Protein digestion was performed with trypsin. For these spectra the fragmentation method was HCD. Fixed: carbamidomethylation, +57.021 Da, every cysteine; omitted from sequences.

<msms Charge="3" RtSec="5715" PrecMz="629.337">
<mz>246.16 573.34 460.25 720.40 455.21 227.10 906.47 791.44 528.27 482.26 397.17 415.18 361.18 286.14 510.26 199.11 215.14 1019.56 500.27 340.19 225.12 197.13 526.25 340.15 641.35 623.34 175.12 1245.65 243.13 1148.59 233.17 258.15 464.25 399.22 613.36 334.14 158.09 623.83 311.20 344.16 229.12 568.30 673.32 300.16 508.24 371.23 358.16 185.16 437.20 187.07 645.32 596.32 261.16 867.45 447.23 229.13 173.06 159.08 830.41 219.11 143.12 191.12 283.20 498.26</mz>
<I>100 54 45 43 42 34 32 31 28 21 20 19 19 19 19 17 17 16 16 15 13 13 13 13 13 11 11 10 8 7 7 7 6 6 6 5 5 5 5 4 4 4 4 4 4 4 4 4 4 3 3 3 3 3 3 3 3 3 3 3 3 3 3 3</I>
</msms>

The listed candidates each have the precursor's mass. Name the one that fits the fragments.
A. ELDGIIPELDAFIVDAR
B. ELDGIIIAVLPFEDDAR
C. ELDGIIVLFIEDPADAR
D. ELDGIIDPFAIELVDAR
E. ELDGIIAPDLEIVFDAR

A

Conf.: secure
Interpreted peaks: y1 at 175.12, y2 at 246.16, y3 at 361.18, y4 at 460.25, y5 at 573.34, y6 at 720.40, y7 at 791.44, y8 at 906.47, y9 at 1019.56, y10 at 1148.59, y11 at 1245.65, b2 at 243.13, b3 at 358.16, b4 at 415.18, b5 at 528.27, b6 at 641.35, b8 at 867.45, y1-NH3 at 158.09, y2-NH3 at 229.13, y3-NH3 at 344.16, b2-H2O at 225.12, b3-H2O at 340.15, b4-H2O at 397.17, b5-H2O at 510.26, a2 at 215.14, a5 at 500.27, a6 at 613.36, DA-CO internal at 159.08, DG internal at 173.06, DA internal at 187.07, AF-CO internal at 191.12, PE-CO internal at 199.11, AF internal at 219.11, PE internal at 227.10, LD internal at 229.12, FI-CO internal at 233.17, FI internal at 261.16, LDG internal at 286.14, LDA internal at 300.16, DAF internal at 334.14, IPE internal at 340.19, LDGI internal at 399.22, LDAF internal at 447.23, PELD internal at 455.21, PELDA internal at 526.25, PELDAF internal at 673.32